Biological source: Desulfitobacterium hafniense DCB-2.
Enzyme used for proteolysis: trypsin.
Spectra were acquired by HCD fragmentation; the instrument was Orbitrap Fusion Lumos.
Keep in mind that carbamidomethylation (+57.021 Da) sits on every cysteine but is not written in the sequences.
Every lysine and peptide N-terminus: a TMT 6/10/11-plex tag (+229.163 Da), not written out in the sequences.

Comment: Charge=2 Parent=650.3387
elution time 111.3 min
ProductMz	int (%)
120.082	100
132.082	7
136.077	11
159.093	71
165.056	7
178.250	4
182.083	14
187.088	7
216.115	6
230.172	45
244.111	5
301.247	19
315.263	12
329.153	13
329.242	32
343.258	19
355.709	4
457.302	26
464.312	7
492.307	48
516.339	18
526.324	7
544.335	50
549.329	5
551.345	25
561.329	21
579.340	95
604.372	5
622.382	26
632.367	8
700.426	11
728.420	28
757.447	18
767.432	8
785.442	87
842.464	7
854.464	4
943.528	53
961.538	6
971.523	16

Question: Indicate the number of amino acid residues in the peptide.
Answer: The peptide is 9 residues long.

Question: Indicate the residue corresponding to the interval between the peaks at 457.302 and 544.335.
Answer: The gap equals 87.033 and corresponds to serine (S), which has a residue mass of 87.032.

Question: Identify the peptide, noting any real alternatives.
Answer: {"INSPSGWFY": 0.99}

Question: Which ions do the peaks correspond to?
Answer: 120.082: F immonium, 136.077: Y immonium, 159.093: W immonium, 182.083: y1, 216.115: internal GW-28, 230.172: whole tag, 244.111: internal GW, 315.263: a1, 329.153: y2, 343.258: b1, 457.302: b2, 516.339: a3, 526.324: b3-18, 544.335: b3, 700.426: a5, 728.420: b5, 757.447: a6, 767.432: b6-18, 785.442: b6, 943.528: a7, 971.523: b7

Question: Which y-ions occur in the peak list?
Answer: y1 and y2.

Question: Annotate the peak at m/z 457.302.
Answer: The ion observed at m/z 457.302 is b2. It represents the first 2 residues (IN), charge 1+.